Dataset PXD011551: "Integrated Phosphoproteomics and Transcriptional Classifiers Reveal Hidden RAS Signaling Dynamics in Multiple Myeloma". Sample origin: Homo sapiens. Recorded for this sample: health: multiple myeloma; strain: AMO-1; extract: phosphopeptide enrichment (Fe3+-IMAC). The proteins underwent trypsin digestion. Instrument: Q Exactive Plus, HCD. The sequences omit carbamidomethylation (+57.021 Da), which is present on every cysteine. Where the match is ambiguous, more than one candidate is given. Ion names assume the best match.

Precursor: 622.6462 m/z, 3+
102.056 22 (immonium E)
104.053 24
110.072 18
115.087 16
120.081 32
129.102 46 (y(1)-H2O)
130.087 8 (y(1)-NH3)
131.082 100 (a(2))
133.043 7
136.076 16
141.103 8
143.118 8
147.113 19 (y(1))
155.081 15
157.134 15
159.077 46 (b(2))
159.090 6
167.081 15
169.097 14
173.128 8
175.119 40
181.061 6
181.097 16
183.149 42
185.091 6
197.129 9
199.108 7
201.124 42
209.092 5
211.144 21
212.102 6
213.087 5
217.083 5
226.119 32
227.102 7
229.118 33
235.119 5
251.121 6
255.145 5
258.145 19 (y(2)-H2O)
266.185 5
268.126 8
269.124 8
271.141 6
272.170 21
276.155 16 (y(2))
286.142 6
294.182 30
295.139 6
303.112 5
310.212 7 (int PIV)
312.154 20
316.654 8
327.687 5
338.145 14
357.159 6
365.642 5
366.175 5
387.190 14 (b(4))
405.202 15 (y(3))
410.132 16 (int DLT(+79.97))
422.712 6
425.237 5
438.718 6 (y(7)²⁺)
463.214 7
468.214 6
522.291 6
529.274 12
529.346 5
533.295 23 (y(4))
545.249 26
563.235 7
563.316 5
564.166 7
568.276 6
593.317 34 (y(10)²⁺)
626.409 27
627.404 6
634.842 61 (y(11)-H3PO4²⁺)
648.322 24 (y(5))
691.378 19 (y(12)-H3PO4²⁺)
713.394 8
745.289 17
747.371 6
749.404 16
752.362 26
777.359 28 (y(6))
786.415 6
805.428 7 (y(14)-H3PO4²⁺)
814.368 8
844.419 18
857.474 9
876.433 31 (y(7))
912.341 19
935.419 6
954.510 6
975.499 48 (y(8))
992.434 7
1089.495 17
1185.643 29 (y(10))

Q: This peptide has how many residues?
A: It contains 16 residues.

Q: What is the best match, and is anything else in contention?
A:
  SAIDLT(+79.97)PIVVEDKEEK: 0.99

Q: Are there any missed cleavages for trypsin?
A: Yes; the enzyme missed 1, after K13.

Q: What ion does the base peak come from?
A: What appears at m/z 131.082 is a(2), namely the first 2 residues (SA), charge 1+, minus CO.

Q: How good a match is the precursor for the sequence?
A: Calculated m/z: 622.6430; error: +5.2 ppm.

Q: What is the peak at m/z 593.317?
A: The peak at m/z 593.317 is assigned to y(10)²⁺, which represents the last 10 residues (PIVVEDKEEK), charge 2+.